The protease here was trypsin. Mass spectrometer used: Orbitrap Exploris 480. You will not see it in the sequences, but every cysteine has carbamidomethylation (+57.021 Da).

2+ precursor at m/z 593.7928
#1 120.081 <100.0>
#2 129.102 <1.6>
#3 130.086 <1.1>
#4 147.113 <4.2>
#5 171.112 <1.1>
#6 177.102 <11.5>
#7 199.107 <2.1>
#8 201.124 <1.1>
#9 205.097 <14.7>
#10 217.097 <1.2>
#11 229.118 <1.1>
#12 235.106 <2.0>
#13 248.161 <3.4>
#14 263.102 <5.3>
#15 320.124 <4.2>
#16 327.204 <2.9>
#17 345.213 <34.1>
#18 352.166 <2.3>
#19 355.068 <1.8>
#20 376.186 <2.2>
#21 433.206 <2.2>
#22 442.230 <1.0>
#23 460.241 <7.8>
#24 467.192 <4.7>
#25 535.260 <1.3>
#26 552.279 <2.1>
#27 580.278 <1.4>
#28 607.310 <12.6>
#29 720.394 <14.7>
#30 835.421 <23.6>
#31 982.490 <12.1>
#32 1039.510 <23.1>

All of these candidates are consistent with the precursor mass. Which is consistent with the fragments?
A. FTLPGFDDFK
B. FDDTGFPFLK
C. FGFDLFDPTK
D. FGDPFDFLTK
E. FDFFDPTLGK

Option C: FGFDLFDPTK. Match counts for b and y ions: 2 for A, 3 for B, 13 for C, 6 for D and 3 for E.

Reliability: 99%
Labelled peaks:
147.113  y1
248.161  y2
345.213  y3
460.241  y4
607.310  y5
720.394  y6
835.421  y7
982.490  y8
1039.510  y9
205.097  b2
352.166  b3
467.192  b4
580.278  b5
129.102  y1-H2O
130.086  y1-NH3
327.204  y3-H2O
442.230  y4-H2O
177.102  a2
552.279  a5
171.112  int PT-CO
199.107  int PT
201.124  int DL-CO
229.118  int DL
235.106  int FD-CO
263.102  int FD
320.124  int GFD
376.186  int FDL
433.206  int GFDL
120.081  F immonium